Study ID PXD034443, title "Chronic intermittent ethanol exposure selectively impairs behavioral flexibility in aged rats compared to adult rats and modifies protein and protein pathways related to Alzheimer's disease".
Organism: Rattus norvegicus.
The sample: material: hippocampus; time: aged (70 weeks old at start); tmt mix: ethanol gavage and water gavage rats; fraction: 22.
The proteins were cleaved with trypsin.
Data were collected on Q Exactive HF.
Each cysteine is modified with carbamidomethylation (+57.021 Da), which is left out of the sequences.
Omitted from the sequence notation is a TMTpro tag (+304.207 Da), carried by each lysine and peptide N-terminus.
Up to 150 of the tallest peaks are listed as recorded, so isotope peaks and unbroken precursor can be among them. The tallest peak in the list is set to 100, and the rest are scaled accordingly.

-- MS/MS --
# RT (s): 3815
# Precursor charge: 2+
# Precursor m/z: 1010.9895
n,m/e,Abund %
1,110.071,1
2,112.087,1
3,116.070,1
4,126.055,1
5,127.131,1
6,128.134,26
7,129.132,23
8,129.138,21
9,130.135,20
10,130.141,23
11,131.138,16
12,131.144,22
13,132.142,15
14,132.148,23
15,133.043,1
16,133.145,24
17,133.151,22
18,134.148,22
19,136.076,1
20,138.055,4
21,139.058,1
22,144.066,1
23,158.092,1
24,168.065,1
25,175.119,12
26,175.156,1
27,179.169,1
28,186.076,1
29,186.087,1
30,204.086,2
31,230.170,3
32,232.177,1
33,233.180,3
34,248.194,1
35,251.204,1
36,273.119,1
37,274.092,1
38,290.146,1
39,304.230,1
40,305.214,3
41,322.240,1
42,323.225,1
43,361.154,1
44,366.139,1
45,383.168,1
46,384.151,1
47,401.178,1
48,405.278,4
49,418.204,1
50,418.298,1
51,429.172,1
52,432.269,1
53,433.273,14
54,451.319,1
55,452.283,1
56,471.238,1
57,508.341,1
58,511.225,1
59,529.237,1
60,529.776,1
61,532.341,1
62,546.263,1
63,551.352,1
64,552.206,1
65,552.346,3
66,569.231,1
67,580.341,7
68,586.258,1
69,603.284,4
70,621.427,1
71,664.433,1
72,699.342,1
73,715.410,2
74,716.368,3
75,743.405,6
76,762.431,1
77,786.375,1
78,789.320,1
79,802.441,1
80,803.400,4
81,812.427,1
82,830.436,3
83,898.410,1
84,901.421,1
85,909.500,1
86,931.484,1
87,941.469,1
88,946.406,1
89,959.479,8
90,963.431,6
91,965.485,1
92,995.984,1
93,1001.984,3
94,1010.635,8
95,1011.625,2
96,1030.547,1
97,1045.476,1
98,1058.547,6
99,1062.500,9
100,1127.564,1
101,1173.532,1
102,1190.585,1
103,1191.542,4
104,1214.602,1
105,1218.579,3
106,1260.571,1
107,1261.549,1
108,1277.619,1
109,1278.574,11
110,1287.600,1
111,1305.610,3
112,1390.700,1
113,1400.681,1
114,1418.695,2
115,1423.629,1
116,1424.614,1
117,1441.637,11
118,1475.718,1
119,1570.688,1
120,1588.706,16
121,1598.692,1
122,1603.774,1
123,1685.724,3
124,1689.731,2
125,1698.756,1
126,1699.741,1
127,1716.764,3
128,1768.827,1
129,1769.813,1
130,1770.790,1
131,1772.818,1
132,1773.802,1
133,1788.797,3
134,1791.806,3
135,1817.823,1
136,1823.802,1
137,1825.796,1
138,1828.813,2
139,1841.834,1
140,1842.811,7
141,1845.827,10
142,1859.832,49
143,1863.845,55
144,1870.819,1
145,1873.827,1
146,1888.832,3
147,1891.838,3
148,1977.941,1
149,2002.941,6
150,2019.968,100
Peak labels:
y1 +R	175.119
y2 +D	290.146
y3 +Q	418.204
y4 +Q	546.263
y5 +G	603.284
y6 +L	716.368
y7 +S	803.400
y8 +C	963.431
y9 +V	1062.500
y10 +E	1191.542
y11 +S	1278.574
y12 +Y	1441.637
y13 +F	1588.706
b1 +Q	433.273
b2 +F	580.341
b3 +Y	743.405
b4 +S	830.436
b5 +E	959.479
b6 +V	1058.547
b7 +C	1218.579
b8 +S	1305.610
b9 +L	1418.695
b10 +G	1475.718
b11 +Q	1603.774
y1-17	158.092
y2-17	273.119
y3-17	401.178
y4-17	529.237
y5-17	586.258
y6-17	699.342
y7-17	786.375
y8-17	946.406
y9-17	1045.476
y10-18	1173.532
y11-18	1260.571
y11-17	1261.549
y12-18	1423.629
y12-17	1424.614
y13-18	1570.688
b4-18	812.427
b5-18	941.469
b8-18	1287.600
b9-18	1400.681
a1	405.278
a2	552.346
a3	715.410
a4	802.441
a5	931.484
a6	1030.547
a7	1190.585
a8	1277.619
a9	1390.700
precursor-18(2+)	1001.984
internal-CSL	361.154
internal-GQQD	429.172
imm(R-17)	112.087
imm(C(cam))	133.043
imm(Y)	136.076
intact tag	305.214
tag reporter	127.131
tag reporter	128.134
tag reporter	129.132
tag reporter	129.138
tag reporter	130.135
tag reporter	130.141
tag reporter	131.138
tag reporter	131.144
tag reporter	132.142
tag reporter	132.148
tag reporter	133.145
tag reporter	133.151
tag reporter	134.148
Leading candidate: QFYSEVCSLGQQDR (prob. 99%)
Elemental formula: C80[13C]7H134N22[15N]2O29S
Precursor error: -0.0 ppm
Explained intensity: 59%
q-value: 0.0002
Protein: CDP-diacylglycerol--glycerol-3-phosphate 3-phosphatidyltransferase (Pgs1, A6HL41)
Protein positions: 435-448
Neutral mass: 2019.964 Da